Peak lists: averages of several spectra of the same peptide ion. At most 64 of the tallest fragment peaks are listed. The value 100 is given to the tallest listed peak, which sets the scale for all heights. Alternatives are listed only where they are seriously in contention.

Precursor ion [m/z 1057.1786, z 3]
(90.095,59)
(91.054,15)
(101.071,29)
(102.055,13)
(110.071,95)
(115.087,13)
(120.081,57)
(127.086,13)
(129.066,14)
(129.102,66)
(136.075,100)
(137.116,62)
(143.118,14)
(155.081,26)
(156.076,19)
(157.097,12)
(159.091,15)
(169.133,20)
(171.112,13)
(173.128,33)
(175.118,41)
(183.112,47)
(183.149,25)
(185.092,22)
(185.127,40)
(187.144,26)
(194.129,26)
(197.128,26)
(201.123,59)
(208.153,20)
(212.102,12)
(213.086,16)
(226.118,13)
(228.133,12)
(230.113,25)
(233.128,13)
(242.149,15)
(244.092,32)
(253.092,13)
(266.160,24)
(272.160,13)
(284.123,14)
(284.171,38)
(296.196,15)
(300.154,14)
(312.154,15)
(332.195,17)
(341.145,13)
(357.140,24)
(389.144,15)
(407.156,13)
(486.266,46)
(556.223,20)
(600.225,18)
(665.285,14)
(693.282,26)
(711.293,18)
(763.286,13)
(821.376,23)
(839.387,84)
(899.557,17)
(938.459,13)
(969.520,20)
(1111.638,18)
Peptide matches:
#1 VTIPGSDNEYYKVTLDTATYVPIDDDHK | about even, 60%
#2 other | about even, 40%
Peak assignments: immonium E (102.055) | immonium H (110.071) | y1-H2O (129.102) | immonium Y (136.075) | a2 (173.128) | b2-H2O (183.112) | b2 (201.123) | y2-H2O (266.160) | y2 (284.171) | b3-H2O (296.196) | internal PGSD (357.140) | internal NEY-H2O (389.144) | internal NEY (407.156) | internal PIDDD (556.223) | internal PGSDNE (600.225) | internal PIDDDH (693.282) | y7-H2O (821.376) | y7 (839.387) | y8 (938.459)

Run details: The specimen is from Escherichia coli. Note that fragmentation was by HCD.